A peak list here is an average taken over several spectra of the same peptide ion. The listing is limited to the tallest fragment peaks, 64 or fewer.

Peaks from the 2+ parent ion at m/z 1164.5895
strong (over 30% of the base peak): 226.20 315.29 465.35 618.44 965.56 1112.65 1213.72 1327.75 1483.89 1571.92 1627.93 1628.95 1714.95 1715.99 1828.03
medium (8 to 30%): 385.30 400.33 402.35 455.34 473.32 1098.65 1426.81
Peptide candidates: {"SVGVSAISGSGVNTFFEAIEASAK": "90%"}
Chemical formula: C102H162N26O36; Intensity explained: 83%; Backbone bonds with an ion: 10 of 23
Explained peaks: b(3)-H2O 226.20; a(4) 315.29; a(5) 402.35; a(6) 473.32; y(6) 618.44; y(9) 965.56; b(13)-NH3 1098.65; y(10) 1112.65; y(11) 1213.72; y(12) 1327.75; y(13) 1426.81; y(14) 1483.89; y(16) 1627.93; y(16) M+1 1628.95; y(17) 1714.95; y(17) M+1 1715.99; y(18) 1828.03

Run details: In terms of species, the sample is from Zea mays. The fragmentation method was HCD. Fragment m/z values are accurate only to about 0.5.